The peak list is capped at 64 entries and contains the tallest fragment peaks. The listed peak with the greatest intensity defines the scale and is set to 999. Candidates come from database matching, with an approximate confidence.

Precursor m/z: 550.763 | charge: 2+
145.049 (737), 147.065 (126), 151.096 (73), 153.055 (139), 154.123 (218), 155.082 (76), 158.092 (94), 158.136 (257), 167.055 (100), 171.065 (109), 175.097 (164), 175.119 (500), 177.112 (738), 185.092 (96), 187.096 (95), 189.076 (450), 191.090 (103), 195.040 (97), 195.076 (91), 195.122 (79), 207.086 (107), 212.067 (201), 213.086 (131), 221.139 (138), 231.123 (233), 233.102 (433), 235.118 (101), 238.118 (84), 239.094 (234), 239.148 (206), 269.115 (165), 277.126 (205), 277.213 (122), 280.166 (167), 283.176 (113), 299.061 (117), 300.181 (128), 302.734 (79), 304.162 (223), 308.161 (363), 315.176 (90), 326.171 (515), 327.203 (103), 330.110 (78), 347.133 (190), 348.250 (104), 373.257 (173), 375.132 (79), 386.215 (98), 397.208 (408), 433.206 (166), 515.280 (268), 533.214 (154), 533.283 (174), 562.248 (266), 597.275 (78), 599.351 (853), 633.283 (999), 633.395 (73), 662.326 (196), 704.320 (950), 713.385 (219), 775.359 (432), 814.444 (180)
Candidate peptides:
1) (-17.03)-QTLAAAEEER (99%)
Modified residues: cyclisation to pyroglutamate on the N-terminus | Formula: C45H73N13O19 | Bond coverage: 8 of 9 | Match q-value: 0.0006 | From protein: Uncharacterized protein (CHLRE_02g080800v5, A0A2K3E0I4) | Location: 192-201 | Protein's organism: Chlamydomonas reinhardtii | Order taken from the database: Q1-T2
Interpreted peaks:
- 158.092: y1-NH3
- 175.119: y1
- 185.092: a2
- 195.076: b2-H2O
- 213.086: b2
- 304.162: y2
- 308.161: b3-H2O
- 326.171: b3
- 327.203: internal-LAAA
- 397.208: b4
- 433.206: y3
- 562.248: y4
- 633.283: y5
- 704.320: y6
- 775.359: y7

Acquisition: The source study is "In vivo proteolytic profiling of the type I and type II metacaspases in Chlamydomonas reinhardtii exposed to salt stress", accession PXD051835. Origin (species): Chlamydomonas reinhardtii. The sample: material: cells; extract: N-terminal peptides enriched by strong cation exchange; mix: wild type (light label) and metacaspase mutant (heavy label). Peptides were produced with trypsin as the protease. Spectra were acquired by HCD fragmentation; the instrument was Q Exactive HF.